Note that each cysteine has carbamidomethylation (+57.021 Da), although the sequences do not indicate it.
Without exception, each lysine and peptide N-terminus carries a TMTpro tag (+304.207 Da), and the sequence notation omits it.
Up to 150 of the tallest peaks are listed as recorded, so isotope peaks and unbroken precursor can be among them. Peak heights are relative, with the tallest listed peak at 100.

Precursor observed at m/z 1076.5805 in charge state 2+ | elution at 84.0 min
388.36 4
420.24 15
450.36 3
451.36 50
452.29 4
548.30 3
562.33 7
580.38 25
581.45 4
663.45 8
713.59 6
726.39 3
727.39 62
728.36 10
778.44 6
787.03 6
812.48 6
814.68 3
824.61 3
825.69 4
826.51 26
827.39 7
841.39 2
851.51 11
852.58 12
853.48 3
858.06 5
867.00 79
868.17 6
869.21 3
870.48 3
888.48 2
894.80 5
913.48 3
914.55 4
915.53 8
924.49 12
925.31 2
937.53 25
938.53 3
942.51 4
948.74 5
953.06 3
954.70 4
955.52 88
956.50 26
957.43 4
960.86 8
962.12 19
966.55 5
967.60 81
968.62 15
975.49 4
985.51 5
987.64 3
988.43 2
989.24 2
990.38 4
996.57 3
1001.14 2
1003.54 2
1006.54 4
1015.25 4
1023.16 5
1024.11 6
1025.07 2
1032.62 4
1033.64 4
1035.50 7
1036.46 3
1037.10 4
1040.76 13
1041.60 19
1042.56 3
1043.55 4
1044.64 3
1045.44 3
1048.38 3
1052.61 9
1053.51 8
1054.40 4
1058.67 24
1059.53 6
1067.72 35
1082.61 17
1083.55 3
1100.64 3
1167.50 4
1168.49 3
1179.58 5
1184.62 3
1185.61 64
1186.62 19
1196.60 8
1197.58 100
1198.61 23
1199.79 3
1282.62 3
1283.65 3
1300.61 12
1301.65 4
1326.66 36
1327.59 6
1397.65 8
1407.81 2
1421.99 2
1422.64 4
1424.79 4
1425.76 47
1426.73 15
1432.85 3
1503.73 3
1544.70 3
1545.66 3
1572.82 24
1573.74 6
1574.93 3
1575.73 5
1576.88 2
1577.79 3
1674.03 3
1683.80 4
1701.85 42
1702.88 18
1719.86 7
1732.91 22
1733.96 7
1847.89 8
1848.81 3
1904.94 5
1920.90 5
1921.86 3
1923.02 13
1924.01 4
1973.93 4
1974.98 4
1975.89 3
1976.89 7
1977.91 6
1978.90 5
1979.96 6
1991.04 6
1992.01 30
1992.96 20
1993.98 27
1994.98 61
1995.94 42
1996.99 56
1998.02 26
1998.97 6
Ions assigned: 420.24 (b1), 451.36 (y1), 452.29 (y1 13C), 562.33 (y2-18), 580.38 (y2), 581.45 (y2 13C), 727.39 (y3), 728.36 (y3 13C), 824.61 (a2), 826.51 (y4), 827.39 (y4 13C), 851.51 (b9^2), 852.58 (b2), 853.48 (b2 13C), 867.00 (y9^2), 937.53 (y5-18), 955.52 (y5), 956.50 (y5 13C), 967.60 (b3), 968.62 (b3 13C), 1052.61 (y6-18), 1067.72 (p-18^2), 1082.61 (b4), 1083.55 (b4 13C), 1167.50 (y7-18), 1179.58 (b5-18), 1185.61 (y7), 1186.62 (y7 13C), 1197.58 (b5), 1198.61 (b5 13C), 1282.62 (y8-18), 1300.61 (y8), 1301.65 (y8 13C), 1326.66 (b6), 1327.59 (b6 13C), 1407.81 (b7-18), 1425.76 (b7), 1426.73 (b7 13C), 1572.82 (b8), 1573.74 (b8 13C), 1683.80 (b9-18), 1701.85 (b9), 1702.88 (b9 13C), 1732.91 (y9), 1733.96 (y9 13C)
What it could be: {"DKDDDEVFEK": 0.99}
Modified residues: only the fixed ones; Calculated mass: 2151.1517 Da; Bond coverage: 9 of 9; Source protein: Eukaryotic translation initiation factor 4 gamma 1 (EIF4G1, Q04637); Location: 854-863; Taxon: Homo sapiens; Neutral mass: 2151.146 Da; Order taken from the database: none

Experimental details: Species sampled: Homo sapiens. Proteolysis: trypsin. Note that the data were acquired on Q Exactive HF with CID fragmentation. MS2 resolution: low (0.5 m/z tolerance).